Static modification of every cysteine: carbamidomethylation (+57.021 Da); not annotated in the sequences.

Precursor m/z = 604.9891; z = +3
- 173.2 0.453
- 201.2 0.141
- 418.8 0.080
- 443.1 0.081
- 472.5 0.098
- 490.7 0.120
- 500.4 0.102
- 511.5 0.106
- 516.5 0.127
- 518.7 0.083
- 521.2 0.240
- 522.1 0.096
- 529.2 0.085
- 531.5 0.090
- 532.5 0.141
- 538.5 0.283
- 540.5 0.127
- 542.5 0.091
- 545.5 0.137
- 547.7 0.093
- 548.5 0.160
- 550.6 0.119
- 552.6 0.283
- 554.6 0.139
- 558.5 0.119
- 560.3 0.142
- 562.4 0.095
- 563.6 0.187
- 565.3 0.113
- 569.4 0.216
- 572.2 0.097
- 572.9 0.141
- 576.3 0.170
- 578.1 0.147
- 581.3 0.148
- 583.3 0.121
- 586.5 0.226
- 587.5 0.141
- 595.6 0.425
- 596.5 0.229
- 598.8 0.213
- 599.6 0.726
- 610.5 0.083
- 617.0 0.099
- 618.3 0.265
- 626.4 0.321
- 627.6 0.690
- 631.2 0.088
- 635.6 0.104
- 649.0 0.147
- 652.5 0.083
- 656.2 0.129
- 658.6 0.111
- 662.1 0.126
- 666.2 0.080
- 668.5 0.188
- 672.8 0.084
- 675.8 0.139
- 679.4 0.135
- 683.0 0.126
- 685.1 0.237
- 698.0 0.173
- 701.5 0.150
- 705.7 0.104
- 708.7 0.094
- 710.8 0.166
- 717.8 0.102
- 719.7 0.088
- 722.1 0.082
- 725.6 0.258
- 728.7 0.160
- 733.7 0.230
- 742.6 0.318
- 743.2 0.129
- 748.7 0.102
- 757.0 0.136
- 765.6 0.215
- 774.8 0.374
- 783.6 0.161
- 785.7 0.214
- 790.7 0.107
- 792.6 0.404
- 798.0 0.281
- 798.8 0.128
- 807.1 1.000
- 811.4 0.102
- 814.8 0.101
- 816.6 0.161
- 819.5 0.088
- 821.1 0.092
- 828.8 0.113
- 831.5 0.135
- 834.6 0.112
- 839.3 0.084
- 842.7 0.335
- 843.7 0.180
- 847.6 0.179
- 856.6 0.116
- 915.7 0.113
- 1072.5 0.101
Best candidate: SIEDDPKLVHSM(ox)KVAK
Est. probability: 0.99
Other candidates: none in contention
Elemental formula: C78H133N21O26S
Intensity explained: 18%
Precursor neutral mass: 1811.945 Da
Peak annotations:
679.4: y6
816.6: y7
627.6: y11++
418.8: y11+++
742.6: y13++
807.1: y14++
560.3: b5
173.2: a2
685.1: y12++ or b12++

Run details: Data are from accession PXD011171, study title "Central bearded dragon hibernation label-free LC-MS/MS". Taxonomy: Pogona vitticeps. Protease for the digest: trypsin. These spectra were measured on Orbitrap Fusion Lumos. Low-resolution MS/MS; allow 0.5 m/z on fragment masses.